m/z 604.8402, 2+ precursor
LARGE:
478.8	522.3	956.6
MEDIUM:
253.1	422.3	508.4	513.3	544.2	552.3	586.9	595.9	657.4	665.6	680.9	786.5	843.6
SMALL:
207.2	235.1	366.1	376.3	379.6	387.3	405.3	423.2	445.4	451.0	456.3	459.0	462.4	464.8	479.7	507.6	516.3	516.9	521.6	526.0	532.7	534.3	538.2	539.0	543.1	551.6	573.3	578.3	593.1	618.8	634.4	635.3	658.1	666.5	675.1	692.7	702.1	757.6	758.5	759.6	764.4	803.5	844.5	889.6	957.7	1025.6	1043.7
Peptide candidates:
- [+229.1629]-QSVLEGLSF | 0.99
Modified residues: a TMT 6/10/11-plex tag on the N-terminus; Chemical formula: C52[13C]4H90N11[15N]O17; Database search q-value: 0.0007; From protein: Constitutive coactivator of PPAR-gamma-like protein 1 (FAM120A, Q9NZB2); Protein positions: 840-848; Precursor neutral mass: 1207.666 Da; Specificity: one end was not made by the enzyme; Residues the ladder does not order: Q1-L4
Peak annotations: 253.1 y2; 534.3 y5-H2O; 552.3 y5; 595.9 precursor-H2O++; 657.4 b4; 786.5 b5; 843.6 b6; 844.5 b6 M+1; 956.6 b7; 957.7 b7 M+1; 1043.7 b8

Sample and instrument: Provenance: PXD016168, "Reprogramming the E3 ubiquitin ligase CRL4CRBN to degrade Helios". Origin (species): Homo sapiens. Sample details: run type: fraction series; strain: Jurkat; material: cells; health: T-cell acute lymphoblastic leukemia cell line; time: 4 hours; tmt channels: vehicle (DMSO) x3, ALV1 1 µM, ALV2 1 µM; fraction: 15. The peptides come from proteins digested with trypsin. Instrument used: Orbitrap Fusion Lumos. Fragmentation used: CID. The fragment scans are low resolution (about ±0.5 m/z).